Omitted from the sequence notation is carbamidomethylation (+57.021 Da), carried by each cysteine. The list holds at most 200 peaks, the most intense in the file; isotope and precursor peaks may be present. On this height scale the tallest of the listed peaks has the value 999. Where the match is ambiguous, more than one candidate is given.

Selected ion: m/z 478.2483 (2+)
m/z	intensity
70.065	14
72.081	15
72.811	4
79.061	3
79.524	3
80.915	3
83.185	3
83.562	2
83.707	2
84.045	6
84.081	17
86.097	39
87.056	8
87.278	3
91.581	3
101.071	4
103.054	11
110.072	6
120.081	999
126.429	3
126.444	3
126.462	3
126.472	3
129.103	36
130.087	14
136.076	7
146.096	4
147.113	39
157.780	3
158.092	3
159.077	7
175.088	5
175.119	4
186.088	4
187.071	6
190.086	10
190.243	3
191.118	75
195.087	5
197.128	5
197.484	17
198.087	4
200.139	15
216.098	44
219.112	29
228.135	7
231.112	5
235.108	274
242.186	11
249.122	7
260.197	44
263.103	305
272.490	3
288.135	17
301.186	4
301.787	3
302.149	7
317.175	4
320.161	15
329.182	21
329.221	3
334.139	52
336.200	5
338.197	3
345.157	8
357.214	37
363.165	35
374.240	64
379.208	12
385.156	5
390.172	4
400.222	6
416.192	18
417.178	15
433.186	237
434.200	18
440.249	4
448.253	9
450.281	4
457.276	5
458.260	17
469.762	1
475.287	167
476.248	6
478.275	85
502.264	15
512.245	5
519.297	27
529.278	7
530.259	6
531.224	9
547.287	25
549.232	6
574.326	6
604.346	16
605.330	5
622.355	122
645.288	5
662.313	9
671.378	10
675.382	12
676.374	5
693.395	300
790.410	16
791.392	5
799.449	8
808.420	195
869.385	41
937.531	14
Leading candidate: FDAFTNLK
Conf.: 99%
Not ruled out: -
Formula: C45H66N10O13
Mass error: +1.0 ppm
Bond coverage: 7 of 7
Protein: Uncharacterized protein (SMACR_03483, A0A8S8ZQJ9)
Residues: 6-13
Cleavage: one end was not made by the enzyme
Order not shown by the fragments: none
Labelled peaks: immonium K-NH3 at 84.081, immonium L/I at 86.097, immonium N at 87.056, immonium F at 120.081, y1-H2O at 129.103, y1-NH3 at 130.087, y1 at 147.113, internal DA-CO at 159.077, internal DA at 187.071, internal AF-CO at 191.118, internal TN-H2O at 198.087, internal NL-CO at 200.139, internal TN at 216.098, internal AF at 219.112, internal NL at 228.135, internal FT-H2O at 231.112, a2 at 235.108, y2-H2O at 242.186, internal FT at 249.122, y2 at 260.197, b2 at 263.103, internal AFT-H2O at 302.149, internal AFT at 320.161, internal TNL at 329.182, b3 at 334.139, y6-H2O(2+) at 338.197, internal FTN-H2O at 345.157, y3-NH3 at 357.214, internal FTN at 363.165, y3 at 374.240, y4-H2O at 457.276, y4-NH3 at 458.260, y4 at 475.287, internal FTNL at 476.248, y5-H2O at 604.346, y5-NH3 at 605.330, y5 at 622.355, y6-H2O at 675.382, y6 at 693.395, y7-H2O at 790.410, y7-NH3 at 791.392, y7 at 808.420

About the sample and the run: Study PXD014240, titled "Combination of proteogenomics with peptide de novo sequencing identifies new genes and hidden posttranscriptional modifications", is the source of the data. Sample species: Sordaria macrospora. Sample conditions: strain: R19027 (wild type); genotype: wild type; genome: PRJNA391581; material: mycelium; time: 7 days; medium: BMM liquid medium; method: trypsin digestion, pH 8. Proteins were digested with trypsin.